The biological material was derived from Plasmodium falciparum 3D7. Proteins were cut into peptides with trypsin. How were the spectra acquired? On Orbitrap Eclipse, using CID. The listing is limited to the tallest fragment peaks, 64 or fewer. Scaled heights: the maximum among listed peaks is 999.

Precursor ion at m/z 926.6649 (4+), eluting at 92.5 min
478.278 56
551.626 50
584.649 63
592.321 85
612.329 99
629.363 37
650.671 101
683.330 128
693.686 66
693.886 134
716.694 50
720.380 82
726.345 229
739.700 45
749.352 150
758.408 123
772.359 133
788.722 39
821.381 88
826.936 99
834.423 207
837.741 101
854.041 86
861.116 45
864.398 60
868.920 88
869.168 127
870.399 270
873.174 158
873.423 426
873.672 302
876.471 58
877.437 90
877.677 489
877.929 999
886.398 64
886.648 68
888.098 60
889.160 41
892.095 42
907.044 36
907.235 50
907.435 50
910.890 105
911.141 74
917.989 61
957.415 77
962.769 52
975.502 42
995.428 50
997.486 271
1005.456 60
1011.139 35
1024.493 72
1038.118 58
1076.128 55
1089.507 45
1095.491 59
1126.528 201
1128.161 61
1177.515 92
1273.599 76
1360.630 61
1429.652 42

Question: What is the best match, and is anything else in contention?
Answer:
1. (+229.16)-NEEINK(+229.16)AEEHVT(+79.97)DES(+79.97)SFEYNQNGVFR (0.85)
2. (+229.16)-NEEINK(+229.16)AEEHVT(+79.97)DESS(+79.97)FEYNQNGVFR (0.10)

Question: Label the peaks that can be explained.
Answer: y4 (478.28) | b10+++ (551.63) | b11+++ (584.65) | y5 (592.32) | b7++ (629.36) | b13+++ (683.33) | b8++ (693.89) | y6 (720.38) | b14+++ (726.35) | b9++ (758.41) | b10++ (826.94) | y7 (834.42) | b11++ (876.47) | b12-H3PO4++ (917.99) | b19+++ (957.42) | b13-H3PO4++ (975.50) | b20+++ (995.43) | y8 (997.49) | b13++ (1024.49) | b21+++ (1038.12) | b22+++ (1076.13) | y9 (1126.53) | b24+++ (1128.16) | y10 (1273.60) | y11 (1360.63) | y12-H3PO4 (1429.65)

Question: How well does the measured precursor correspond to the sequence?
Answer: The theoretical value, m/z 926.6643, yields a relative error of +0.6 ppm.

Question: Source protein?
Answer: Calcium-dependent protein kinase 7 (PF3D7_1123100, Q8IID2), residues 1319 to 1344.

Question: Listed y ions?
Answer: y4, y5, y6, y7, y8, y9, y10 and y11.